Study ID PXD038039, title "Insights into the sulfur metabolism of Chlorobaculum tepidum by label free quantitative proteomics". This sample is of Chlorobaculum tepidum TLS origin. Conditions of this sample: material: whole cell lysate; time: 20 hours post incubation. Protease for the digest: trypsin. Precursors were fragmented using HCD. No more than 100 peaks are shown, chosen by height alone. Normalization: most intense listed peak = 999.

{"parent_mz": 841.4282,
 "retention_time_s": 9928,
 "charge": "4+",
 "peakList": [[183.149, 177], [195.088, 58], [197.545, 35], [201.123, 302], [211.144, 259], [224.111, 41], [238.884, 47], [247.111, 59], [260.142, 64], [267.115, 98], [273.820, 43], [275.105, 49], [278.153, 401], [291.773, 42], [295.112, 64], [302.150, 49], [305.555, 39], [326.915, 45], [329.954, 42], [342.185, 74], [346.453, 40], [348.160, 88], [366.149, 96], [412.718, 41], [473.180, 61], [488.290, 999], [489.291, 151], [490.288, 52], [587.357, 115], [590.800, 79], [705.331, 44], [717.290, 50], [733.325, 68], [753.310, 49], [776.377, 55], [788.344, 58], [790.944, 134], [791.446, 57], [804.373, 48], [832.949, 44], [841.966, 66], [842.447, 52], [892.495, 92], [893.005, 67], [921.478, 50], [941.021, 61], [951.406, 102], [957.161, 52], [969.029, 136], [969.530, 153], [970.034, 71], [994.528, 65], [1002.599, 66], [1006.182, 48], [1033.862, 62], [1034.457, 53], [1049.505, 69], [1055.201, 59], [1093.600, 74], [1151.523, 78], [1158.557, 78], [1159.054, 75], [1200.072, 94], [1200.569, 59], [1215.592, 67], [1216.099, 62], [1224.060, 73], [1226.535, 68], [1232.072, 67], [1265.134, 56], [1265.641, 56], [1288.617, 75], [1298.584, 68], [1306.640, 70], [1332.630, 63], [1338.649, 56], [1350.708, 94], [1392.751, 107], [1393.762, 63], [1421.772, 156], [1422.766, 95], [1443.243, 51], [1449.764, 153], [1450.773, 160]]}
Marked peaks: {"278.153": "y2 +MK", "488.290": "y4 +PL", "587.357": "y5 +V", "790.944": "y14(2+)", "969.029": "y18(2+)", "201.123": "b2 +TV", "348.160": "b3 +M[Oxidation]", "1151.523": "b10", "1298.584": "b11 +F", "260.142": "y2-18", "832.949": "y15-17(2+)", "733.325": "b13-18(2+)", "342.185": "internal-PLM", "366.149": "internal-M[Oxidation]FA", "473.180": "internal-DHGY", "489.291": "y4 13C", "791.446": "y14(2+) 13C", "969.530": "y18(2+) 13C", "970.034": "y18(2+) 13C2"}
Possible sequences:
1. TVM[Oxidation]FAIDHGYFQGPTTGLERPDVNIVPLMK	strong
Mods: oxidation on M3 | Chemical formula: C152H236N38O44S2 | Mass error: -0.1 ppm | Matched intensity: 41% | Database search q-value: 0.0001 | Protein match: Uncharacterized protein (CT1773, Q8KBL3) | Location: 51-80 | Taxon: Chlorobaculum tepidum | Measured neutral mass: 3361.684 Da